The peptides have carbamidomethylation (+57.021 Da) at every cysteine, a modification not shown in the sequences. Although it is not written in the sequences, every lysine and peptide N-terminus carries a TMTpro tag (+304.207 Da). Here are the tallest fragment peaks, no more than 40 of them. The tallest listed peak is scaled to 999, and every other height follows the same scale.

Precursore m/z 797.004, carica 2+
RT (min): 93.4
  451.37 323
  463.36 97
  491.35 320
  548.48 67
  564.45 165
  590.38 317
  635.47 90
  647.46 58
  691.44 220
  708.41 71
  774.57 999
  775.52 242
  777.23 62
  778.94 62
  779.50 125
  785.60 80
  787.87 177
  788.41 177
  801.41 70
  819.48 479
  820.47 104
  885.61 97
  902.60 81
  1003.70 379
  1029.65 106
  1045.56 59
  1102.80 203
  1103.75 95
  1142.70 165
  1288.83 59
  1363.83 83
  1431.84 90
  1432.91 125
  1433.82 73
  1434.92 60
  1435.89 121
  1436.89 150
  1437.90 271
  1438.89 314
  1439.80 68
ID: WVTQPLLK (prob. 0.99)
PTMs: only the fixed ones | Molecular formula: C64[13C]14H127N13[15N]4O17 | Bonds covered: 6 of 7 | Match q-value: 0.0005 | Protein: DNA mismatch repair protein Msh3 (MSH3, P20585) | Location: 579-586 | Species: Homo sapiens | Precursor neutral mass: 1591.993 Da
Labelled peaks:
  451.37 323 [y1]
  463.36 97 [a1]
  491.35 320 [b1]
  548.48 67 [?]
  564.45 165 [y2]
  590.38 317 [b2]
  635.47 90 [?]
  647.46 58 [?]
  691.44 220 [b3]
  708.41 71 [?]
  774.57 999 [y4]
  775.52 242 [y4 isotope]
  777.23 62 [?]
  778.94 62 [?]
  779.50 125 [?]
  785.60 80 [?]
  787.87 177 [parent-H2O^2+]
  788.41 177 [?]
  801.41 70 [b4-H2O]
  819.48 479 [b4]
  820.47 104 [b4 isotope]
  885.61 97 [y5-NH3]
  902.60 81 [y5]
  1003.70 379 [y6]
  1029.65 106 [b6]
  1045.56 59 [?]
  1102.80 203 [y7]
  1103.75 95 [y7 isotope]
  1142.70 165 [b7]
  1288.83 59 [?]
  1363.83 83 [?]
  1431.84 90 [?]
  1432.91 125 [?]
  1433.82 73 [?]
  1434.92 60 [?]
  1435.89 121 [?]
  1436.89 150 [?]
  1437.90 271 [?]
  1438.89 314 [?]
  1439.80 68 [?]

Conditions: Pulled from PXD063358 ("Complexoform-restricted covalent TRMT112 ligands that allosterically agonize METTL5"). Taxonomy: Homo sapiens. Sample conditions: strain: Ramos; material: cells; extract: streptavidin enrichment of probe-labelled proteins (protein-directed ABPP); method: TMT multiplex, MS3, Orbitrap; multiplexed conditions: DMSO or competitors FWG-1A, FWG-1B, FWG-2A, FWG-2B (50 µM, 3 h) followed by alkyne probes FWG-3A, FWG-3B, FWG-4A, FWG-4B (10 µM, 1 h); fraction: 01. Cleaved with trypsin. The spectra were recorded with CID fragmentation. Fragment masses are of low resolution, good to about 0.5 m/z.